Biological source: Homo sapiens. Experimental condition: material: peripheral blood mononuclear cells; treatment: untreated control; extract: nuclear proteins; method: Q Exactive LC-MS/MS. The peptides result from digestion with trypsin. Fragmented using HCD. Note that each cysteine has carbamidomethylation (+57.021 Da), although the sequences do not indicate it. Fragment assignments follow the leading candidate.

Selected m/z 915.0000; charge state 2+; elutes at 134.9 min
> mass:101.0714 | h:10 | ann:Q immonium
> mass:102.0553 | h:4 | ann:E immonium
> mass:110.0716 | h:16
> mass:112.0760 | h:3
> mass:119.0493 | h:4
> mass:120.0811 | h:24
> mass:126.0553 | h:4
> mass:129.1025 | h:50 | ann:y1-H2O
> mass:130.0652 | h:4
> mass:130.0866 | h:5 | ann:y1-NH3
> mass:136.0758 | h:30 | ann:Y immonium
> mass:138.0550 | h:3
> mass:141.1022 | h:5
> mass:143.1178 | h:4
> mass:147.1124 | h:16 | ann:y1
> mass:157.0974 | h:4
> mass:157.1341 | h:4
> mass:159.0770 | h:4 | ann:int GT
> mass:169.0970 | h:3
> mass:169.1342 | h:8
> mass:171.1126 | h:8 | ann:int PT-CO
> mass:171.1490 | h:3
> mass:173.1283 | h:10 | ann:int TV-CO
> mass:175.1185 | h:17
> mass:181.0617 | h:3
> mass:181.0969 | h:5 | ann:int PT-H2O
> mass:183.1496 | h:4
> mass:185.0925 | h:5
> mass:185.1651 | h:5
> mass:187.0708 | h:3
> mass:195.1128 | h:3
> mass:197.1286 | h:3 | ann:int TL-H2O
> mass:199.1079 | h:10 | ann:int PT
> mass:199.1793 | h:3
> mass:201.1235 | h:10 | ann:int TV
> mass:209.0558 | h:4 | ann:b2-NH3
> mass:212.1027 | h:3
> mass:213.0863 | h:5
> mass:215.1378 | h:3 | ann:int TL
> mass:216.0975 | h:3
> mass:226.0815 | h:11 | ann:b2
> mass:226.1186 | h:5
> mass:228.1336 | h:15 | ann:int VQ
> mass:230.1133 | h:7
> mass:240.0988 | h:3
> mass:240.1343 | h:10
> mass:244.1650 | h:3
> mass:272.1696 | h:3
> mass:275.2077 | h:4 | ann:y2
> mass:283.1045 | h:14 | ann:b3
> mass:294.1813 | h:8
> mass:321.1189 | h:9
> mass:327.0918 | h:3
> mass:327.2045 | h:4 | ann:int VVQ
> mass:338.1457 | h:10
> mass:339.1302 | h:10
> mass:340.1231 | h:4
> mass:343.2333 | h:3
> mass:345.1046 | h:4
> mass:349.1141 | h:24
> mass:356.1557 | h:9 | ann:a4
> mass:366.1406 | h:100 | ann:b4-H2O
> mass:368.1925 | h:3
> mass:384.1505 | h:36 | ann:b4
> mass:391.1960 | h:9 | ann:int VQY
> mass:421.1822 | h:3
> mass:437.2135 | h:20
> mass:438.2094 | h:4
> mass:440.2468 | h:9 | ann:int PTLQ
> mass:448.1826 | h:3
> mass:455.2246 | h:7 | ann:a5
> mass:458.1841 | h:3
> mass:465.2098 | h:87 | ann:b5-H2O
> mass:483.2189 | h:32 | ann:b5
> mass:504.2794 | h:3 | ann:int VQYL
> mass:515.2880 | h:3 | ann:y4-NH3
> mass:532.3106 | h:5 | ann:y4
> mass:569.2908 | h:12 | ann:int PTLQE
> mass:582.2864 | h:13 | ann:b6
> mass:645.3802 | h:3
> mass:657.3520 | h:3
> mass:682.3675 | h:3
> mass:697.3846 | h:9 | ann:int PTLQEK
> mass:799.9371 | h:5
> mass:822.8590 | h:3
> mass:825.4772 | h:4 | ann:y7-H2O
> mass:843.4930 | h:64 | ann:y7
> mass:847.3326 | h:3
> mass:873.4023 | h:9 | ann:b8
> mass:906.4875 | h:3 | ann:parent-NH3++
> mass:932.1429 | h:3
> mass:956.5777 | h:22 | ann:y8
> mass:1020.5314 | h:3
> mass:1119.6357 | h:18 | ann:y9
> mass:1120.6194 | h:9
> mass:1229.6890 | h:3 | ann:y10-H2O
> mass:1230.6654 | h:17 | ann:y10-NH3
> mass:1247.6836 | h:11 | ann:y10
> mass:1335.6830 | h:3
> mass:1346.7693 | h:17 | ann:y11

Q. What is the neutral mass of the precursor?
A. Taking the proton mass 1.00728 off the m/z and then multiplying by 2 gives 1827.985 Da.

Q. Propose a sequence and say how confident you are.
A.
- [Gln->pyro-Glu]-QNGTVVQYLPTLQEKK	0.90

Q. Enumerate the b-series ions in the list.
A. b2, b3, b4, b5, b6 and b8.

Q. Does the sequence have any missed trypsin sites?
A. 1, namely after K15.

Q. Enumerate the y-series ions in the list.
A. y1, y2, y4, y7, y8, y9, y10 and y11.

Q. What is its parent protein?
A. Nuclear pore complex protein Nup214 (NUP214, P35658), residues 212 to 227.